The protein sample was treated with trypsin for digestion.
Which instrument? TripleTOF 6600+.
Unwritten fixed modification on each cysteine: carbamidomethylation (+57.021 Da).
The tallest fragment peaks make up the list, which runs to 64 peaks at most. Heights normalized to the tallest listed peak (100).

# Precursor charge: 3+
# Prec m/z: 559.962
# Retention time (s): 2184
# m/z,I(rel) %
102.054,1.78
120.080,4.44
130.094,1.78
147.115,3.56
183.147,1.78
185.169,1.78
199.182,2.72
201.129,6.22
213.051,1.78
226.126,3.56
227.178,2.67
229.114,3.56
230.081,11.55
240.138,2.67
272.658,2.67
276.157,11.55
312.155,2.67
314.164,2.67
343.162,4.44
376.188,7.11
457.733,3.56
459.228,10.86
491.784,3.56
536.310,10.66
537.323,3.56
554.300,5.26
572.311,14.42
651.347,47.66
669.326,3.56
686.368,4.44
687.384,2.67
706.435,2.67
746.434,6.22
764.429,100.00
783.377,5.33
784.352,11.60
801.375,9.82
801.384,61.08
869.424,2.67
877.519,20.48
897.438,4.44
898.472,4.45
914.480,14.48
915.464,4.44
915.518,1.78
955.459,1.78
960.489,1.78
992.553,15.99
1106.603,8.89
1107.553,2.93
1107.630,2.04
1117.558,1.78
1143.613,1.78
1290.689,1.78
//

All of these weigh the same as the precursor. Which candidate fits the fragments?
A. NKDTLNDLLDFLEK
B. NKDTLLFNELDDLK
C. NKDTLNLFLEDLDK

Option A. The matched b and y ions number 10 for A, 3 for B and 3 for C.

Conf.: 0.98
Identified fragments: 764.43 y6; 651.35 y5; 877.52 y7; 992.55 y8; 914.48 b8; 572.31 b5; 784.35 b7-NH3; 230.08 internal-ND; 276.16 y2; 459.23 b4; 536.31 y4; 801.38 b7; 1106.60 y9; 783.38 b7-H2O; 554.30 b5-H2O; 120.08 immonium F; 686.37 b6; 897.44 b8-NH3; 147.12 y1; 457.73 b8^2; 669.33 b6-NH3; 199.18 internal-LL-CO; 227.18 internal-LL